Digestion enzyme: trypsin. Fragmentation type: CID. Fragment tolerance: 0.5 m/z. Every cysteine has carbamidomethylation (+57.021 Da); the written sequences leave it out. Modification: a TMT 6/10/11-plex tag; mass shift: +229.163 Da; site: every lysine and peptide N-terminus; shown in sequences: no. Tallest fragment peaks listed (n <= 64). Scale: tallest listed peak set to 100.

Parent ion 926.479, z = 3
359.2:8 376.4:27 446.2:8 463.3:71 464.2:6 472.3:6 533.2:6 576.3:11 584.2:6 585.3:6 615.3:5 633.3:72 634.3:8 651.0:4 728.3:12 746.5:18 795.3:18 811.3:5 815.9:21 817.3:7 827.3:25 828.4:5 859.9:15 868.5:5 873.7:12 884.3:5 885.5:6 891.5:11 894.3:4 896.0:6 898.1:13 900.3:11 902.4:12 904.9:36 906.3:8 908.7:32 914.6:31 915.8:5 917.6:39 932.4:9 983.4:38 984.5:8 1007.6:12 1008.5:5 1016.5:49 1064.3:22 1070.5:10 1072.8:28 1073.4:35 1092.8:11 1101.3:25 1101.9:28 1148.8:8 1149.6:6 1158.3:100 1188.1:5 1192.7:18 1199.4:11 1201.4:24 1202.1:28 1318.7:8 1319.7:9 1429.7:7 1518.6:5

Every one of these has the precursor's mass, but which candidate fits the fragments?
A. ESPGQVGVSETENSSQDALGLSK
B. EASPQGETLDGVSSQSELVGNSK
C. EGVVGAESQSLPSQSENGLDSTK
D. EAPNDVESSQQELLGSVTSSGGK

A. In terms of matched b and y ions, the counts are 17 for A, 4 for B, 4 for C and 6 for D.

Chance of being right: 99%
Assigned peaks:
| m/z | ion |
|---|---|
| 376.4 | y1 |
| 446.2 | b2 or y2-NH3 |
| 463.3 | y2 |
| 464.2 | y2 M+1 |
| 576.3 | y3 |
| 615.3 | y4-H2O |
| 633.3 | y4 |
| 634.3 | y4 M+1 |
| 651.0 | b11^2 |
| 728.3 | b5 |
| 746.5 | y5 |
| 815.9 | b14^2 |
| 817.3 | y6 |
| 827.3 | b6 |
| 828.4 | b6 M+1 |
| 859.9 | b15^2 |
| 884.3 | b7 |
| 898.1 | y15^2 |
| 914.6 | b16-H2O^2 |
| 932.4 | y7 |
| 983.4 | b8 |
| 984.5 | b8 M+1 |
| 1007.6 | b18-H2O^2 |
| 1016.5 | b18^2 |
| 1070.5 | b9 |
| 1073.4 | b19^2 |
| 1101.9 | b20^2 |
| 1158.3 | b21^2 |
| 1192.7 | b22-H2O^2 |
| 1201.4 | b22^2 or y22-H2O^2 |
| 1429.7 | b12 |